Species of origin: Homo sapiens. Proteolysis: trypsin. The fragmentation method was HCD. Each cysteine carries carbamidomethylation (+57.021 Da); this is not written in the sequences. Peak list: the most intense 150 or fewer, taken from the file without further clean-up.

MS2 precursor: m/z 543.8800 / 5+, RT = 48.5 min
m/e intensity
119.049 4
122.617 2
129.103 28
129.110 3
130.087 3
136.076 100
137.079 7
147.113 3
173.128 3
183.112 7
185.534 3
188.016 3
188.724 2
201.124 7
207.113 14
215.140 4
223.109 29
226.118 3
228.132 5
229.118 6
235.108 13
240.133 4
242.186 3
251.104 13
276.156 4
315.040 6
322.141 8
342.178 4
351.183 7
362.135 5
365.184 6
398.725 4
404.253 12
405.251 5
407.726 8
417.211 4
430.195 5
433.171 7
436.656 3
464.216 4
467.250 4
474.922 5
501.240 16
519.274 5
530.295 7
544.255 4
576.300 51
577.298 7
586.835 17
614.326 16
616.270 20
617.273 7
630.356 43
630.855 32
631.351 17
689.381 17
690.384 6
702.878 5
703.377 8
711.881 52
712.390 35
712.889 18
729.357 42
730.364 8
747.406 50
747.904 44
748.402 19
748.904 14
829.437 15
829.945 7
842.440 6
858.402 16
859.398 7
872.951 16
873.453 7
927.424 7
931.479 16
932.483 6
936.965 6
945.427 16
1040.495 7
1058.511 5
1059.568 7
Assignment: IDTRNELESYAYSLKNQIGDKEK with an M+1 precursor
How sure: high, 90%
Modifications: none; Explained intensity: 79%; Protein: Endoplasmic reticulum chaperone BiP (HSPA5, P11021); Position in protein: 559-581
Matched peaks: 129.103: y(1)-18; 130.087: y(1)-17; 136.076: imm(Y); 137.079: imm(Y) isotope; 147.113: y(1); 201.124: a(2); 207.113: internal YA-28; 223.109: internal SY-28; 229.118: b(2); 235.108: internal YA; 242.186: internal LK; 251.104: internal SY; 276.156: y(2); 322.141: internal SYA; 365.184: b(6)^2; 404.253: y(3); 430.195: internal GDKE; 474.922: y(12)^3; 501.240: internal TRNE; 519.274: y(4); 530.295: y(9)^2; 576.300: y(5); 577.298: y(5) isotope; 586.835: y(10)^2; 630.356: y(11)^2; 630.855: y(11)^2 isotope; 631.351: y(11)^2 2nd isotope; 689.381: y(6); 690.384: y(6) isotope; 702.878: y(12)-18^2; 703.377: y(12)-17^2; 711.881: y(12)^2; 712.390: y(12)^2 isotope; 712.889: y(12)^2 2nd isotope; 729.357: b(6); 730.364: b(6) isotope; 747.406: y(13)^2; 747.904: y(13)^2 isotope; 748.402: y(13)^2 2nd isotope; 748.904: y(13)^2 3rd isotope; 829.437: y(21)^3; 842.440: b(7); 931.479: y(8); 932.483: y(8) isotope; 936.965: y(16)^2; 1040.495: b(9)-18; 1058.511: b(9); 1059.568: y(9)